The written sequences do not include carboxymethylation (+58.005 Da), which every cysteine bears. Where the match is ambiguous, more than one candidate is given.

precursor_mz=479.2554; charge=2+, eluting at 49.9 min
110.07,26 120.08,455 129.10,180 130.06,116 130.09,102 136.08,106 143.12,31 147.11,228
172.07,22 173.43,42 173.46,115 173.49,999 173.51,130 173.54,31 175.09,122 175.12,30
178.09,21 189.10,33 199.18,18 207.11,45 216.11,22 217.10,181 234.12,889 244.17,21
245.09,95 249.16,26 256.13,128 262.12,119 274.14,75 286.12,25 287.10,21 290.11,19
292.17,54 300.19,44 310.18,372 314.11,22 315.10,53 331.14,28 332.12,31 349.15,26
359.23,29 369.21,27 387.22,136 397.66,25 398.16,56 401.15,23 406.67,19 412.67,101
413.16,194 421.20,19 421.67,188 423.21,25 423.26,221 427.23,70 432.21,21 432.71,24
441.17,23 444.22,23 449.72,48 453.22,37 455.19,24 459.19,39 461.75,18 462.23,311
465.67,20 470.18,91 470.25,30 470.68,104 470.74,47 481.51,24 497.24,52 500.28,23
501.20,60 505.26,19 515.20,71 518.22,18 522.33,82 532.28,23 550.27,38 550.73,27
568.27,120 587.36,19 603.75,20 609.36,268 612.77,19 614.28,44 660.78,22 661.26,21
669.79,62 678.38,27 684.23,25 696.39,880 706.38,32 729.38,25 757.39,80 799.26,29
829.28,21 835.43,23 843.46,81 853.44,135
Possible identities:
- NFSSVLYK (prob. 50%)
- NFSSVIYK (prob. 50%)
Mass alone cannot separate the I and L versions.
Neutral mass: 956.496 Da
Peak labels, taking the likeliest candidate: y1+ = 147.11, y2+ = 310.18, y3+ = 423.26, y4+ = 522.33, y5+ = 609.36, y6+ = 696.39, y7+ = 843.46, b2+ = 262.12, b3+ = 349.15, y1-H2O+ = 129.10, y1-NH3+ = 130.09, y2-H2O+ = 292.17, y6-H2O+ = 678.38, b2-NH3+ = 245.09, b3-H2O+ = 331.14, b3-NH3+ = 332.12, b5-NH3+ = 518.22, a2+ = 234.12, precursor-H2O++ = 470.25, precursor-NH3++ = 470.74, int SSV-H2O = 256.13, int SSV = 274.14, int SVL = 300.19, int SSVL = 387.22, F immonium = 120.08, Y immonium = 136.08

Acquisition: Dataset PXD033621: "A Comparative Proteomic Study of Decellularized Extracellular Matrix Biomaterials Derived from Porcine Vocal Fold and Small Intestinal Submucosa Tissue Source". The sample was taken from Sus scrofa. Recorded for this sample: material: vocal fold; treatment: decellularized. Protease: trypsin. Spectra were acquired on Orbitrap Fusion.